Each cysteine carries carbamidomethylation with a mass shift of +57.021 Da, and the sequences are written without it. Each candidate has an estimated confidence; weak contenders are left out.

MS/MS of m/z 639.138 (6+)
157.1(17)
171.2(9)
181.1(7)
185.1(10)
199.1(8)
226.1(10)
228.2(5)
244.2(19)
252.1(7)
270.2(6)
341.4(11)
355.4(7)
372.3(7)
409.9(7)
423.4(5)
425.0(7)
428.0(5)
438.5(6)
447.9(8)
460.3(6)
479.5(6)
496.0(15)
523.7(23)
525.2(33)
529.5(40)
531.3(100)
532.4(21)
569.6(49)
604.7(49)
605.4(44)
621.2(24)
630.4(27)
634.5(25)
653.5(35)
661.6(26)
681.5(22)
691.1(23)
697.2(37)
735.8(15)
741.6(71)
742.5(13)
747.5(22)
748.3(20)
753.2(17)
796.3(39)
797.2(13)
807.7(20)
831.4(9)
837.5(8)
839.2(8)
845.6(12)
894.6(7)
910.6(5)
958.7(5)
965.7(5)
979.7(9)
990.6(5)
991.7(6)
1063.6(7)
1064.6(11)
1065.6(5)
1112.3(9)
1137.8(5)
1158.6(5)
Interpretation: SPQNSHSHSTPSSSVRPNS[Phospho]PSPTALAFGDHPIVQPK isolated at M+1
Assignment confidence: 30%
Competing matches: SPQNSHSHSTPSSSVRPNSPS[Phospho]PTALAFGDHPIVQPK isolated at M+1 (prob. 25%); SPQNSHSHSTPS[Phospho]SSVRPNSPSPTALAFGDHPIVQPK isolated at M+1 (prob. 5%); SPQNSHSHSTPSS[Phospho]SVRPNSPSPTALAFGDHPIVQPK isolated at M+1 (prob. 5%); other (prob. 35%)
The site of the modification is ambiguous.
Observed mass: 3828.784 Da (M+1 peak)
Ion assignments (best match):
157.1 a2+ or b3++
185.1 b2+
226.1 y2-H2O+
244.2 y2+
341.4 y6++
372.3 y3+
409.9 y7++
496.0 y9++
569.6 y10++
604.7 y11++
661.6 y12++
681.5 y6+
697.2 y13++
747.5 y14++
796.3 y15++
990.6 y9+
1063.6 b10+

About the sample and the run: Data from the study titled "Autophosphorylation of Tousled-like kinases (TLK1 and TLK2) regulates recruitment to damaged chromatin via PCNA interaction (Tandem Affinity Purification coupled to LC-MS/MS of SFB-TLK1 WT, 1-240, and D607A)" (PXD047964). Organism: Homo sapiens. Sample details: strain: HEK293T; material: cells; treatment: tandem affinity purification with SFB-TLK1 bait; extract: streptavidin and S-protein affinity purified complexes. Digestion of the proteins employed trypsin. Which instrument? Orbitrap Fusion Lumos. Fragment masses are of low resolution, good to about 0.5 m/z.